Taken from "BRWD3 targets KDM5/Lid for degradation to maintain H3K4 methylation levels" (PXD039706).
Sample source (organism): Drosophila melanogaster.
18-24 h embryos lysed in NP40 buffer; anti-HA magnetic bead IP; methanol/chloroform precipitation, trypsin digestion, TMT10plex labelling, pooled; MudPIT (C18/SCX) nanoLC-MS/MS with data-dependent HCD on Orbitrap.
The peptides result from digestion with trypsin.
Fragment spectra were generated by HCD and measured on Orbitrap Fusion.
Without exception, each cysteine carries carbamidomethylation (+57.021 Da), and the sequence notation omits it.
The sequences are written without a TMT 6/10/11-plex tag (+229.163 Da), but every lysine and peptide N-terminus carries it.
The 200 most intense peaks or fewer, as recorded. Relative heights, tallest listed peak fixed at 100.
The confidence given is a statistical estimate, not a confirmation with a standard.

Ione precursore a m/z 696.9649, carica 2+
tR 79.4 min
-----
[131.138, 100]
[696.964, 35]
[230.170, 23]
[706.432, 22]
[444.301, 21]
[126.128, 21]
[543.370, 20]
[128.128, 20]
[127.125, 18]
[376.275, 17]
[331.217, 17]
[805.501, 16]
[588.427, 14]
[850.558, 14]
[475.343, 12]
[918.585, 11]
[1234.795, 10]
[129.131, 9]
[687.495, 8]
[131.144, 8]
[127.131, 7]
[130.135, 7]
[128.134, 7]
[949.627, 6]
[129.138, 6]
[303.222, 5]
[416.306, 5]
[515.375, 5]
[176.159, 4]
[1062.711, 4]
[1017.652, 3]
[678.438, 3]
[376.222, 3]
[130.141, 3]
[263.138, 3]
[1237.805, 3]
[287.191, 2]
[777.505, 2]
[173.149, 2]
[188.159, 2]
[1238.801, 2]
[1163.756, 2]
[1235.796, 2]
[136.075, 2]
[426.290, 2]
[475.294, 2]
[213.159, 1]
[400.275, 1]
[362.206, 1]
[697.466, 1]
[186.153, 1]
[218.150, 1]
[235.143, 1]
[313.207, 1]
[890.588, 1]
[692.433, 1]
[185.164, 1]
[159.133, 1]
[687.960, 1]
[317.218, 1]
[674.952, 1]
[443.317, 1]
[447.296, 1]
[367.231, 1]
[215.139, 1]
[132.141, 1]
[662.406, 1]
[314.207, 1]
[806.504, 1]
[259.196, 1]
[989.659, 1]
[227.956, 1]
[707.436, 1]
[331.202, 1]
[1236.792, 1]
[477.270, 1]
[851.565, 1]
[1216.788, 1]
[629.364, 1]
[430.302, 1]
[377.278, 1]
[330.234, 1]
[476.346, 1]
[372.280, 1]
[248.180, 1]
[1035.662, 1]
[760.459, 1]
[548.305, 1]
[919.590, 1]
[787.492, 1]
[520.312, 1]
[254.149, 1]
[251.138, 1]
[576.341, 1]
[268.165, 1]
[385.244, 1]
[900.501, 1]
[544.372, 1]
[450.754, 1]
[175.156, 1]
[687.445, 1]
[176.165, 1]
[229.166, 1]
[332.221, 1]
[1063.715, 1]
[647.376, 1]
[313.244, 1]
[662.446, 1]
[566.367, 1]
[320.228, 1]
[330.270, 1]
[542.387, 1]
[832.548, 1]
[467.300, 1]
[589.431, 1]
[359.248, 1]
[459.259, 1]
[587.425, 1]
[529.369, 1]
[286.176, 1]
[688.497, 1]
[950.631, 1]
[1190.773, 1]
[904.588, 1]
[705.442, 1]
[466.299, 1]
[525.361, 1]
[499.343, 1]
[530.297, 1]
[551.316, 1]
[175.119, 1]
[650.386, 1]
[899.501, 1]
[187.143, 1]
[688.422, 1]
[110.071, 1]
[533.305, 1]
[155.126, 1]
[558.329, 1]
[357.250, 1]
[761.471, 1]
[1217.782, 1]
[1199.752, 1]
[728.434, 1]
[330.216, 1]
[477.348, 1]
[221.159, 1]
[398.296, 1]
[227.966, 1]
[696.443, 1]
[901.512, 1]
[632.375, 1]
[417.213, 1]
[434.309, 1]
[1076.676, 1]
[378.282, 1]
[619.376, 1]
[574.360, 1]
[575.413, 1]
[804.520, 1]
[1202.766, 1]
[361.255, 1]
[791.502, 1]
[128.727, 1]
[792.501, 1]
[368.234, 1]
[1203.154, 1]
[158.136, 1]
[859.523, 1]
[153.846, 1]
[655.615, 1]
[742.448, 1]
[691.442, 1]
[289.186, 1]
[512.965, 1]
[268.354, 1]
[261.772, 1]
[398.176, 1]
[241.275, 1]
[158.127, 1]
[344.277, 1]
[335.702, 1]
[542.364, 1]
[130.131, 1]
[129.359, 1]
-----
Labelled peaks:
126.128 reporter ion
127.125 reporter ion
127.131 reporter ion
128.128 reporter ion
128.134 reporter ion
129.131 reporter ion
129.138 reporter ion
130.131 reporter ion
130.135 reporter ion
130.141 reporter ion
131.138 reporter ion
131.144 reporter ion
132.141 reporter ion M+1
136.075 Imm-Y
185.164 internal LV-CO
213.159 internal LV
230.170 tag ion
235.143 internal VY-CO
263.138 internal VY
303.222 a1
331.217 b1
332.221 b1 M+1
359.248 y1-NH3
362.206 internal VYV
376.222 internal LVY
376.275 y1
377.278 y1 M+1
378.282 y1 M+2
416.306 a2
426.290 b2-H2O
444.301 b2
475.294 internal LVYV
475.343 y2
476.346 y2 M+1
477.348 y2 M+2
515.375 a3
525.361 b3-H2O
543.370 b3
544.372 b3 M+1
588.427 y3
589.431 y3 M+1
678.438 a4
687.495 y4
687.960 precursor-H2O^2
688.422 b4-H2O
688.497 y4 M+1
696.964 precursor^2
697.466 precursor^2 M+1
706.432 b4
707.436 b4 M+1
777.505 a5
787.492 b5-H2O
805.501 b5
806.504 b5 M+1
850.558 y5
851.565 y5 M+1
890.588 a6
918.585 b6
919.590 b6 M+1
949.627 y6
950.631 y6 M+1
989.659 a7
1017.652 b7
1062.711 y7
1063.715 y7 M+1
Peptide call: TLVYVLVK (0.99)
Modified residues: only the fixed ones | Precursor error: -0.4 ppm | Matched intensity: 87% | Cleavages seen: 7 of 7 | Neutral mass: 1391.915 Da